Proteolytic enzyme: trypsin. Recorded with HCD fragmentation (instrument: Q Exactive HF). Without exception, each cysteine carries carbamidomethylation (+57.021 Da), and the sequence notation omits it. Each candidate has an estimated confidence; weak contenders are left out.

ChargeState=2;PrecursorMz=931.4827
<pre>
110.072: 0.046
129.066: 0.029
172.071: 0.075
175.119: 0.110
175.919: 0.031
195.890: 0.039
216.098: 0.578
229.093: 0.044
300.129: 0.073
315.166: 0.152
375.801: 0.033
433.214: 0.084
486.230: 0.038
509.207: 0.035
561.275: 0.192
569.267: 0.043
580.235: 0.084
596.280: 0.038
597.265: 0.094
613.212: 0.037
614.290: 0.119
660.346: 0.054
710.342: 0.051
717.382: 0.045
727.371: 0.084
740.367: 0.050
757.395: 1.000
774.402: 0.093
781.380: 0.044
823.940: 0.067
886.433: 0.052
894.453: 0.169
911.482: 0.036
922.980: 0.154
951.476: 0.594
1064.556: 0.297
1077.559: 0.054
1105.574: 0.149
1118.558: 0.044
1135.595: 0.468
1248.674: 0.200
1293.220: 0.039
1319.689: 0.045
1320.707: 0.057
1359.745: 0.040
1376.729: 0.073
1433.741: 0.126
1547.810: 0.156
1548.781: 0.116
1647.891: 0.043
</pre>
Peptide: TNVNGGAIALGHPVGASGNR, very high, 99%
Elemental formula: C77H128N28O26
Calculated monoisotopic mass: 1860.9555 Da
Precursor mass error: -2.5 ppm
Explained intensity: 86%
Backbone bonds with an ion: 14 of 19
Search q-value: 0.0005
Residues the ladder does not order: T1-N2, G6-A7, G15-A16, S17-N19
Peak labels:
<pre>
110.072: 0.046 <immonium H>
129.066: 0.029 <internal-GA>
172.071: 0.075 <internal-NG>
175.119: 0.110 <y1>
175.919: 0.031 <?>
195.890: 0.039 <?>
216.098: 0.578 <b2>
229.093: 0.044 <internal-NGG>
300.129: 0.073 <internal-NGGA>
315.166: 0.152 <b3>
375.801: 0.033 <?>
433.214: 0.084 <y4>
486.230: 0.038 <b5>
509.207: 0.035 <?>
561.275: 0.192 <y6>
569.267: 0.043 <?>
580.235: 0.084 <?>
596.280: 0.038 <b7-H2O>
597.265: 0.094 <b7-NH3>
613.212: 0.037 <?>
614.290: 0.119 <b7>
660.346: 0.054 <y7>
710.342: 0.051 <b8-NH3>
717.382: 0.045 <y16++>
727.371: 0.084 <b8>
740.367: 0.050 <y8-NH3>
757.395: 1.000 <y8>
774.402: 0.093 <y17++>
781.380: 0.044 <b9-NH3>
823.940: 0.067 <y18++>
886.433: 0.052 <?>
894.453: 0.169 <y9>
911.482: 0.036 <b10>
922.980: 0.154 <prec-NH3++>
951.476: 0.594 <y10>
1064.556: 0.297 <y11>
1077.559: 0.054 <?>
1105.574: 0.149 <b12>
1118.558: 0.044 <y12-NH3>
1135.595: 0.468 <y12>
1248.674: 0.200 <y13>
1293.220: 0.039 <?>
1319.689: 0.045 <?>
1320.707: 0.057 <?>
1359.745: 0.040 <?>
1376.729: 0.073 <y15>
1433.741: 0.126 <?>
1547.810: 0.156 <y17>
1548.781: 0.116 <?>
1647.891: 0.043 <?>
</pre>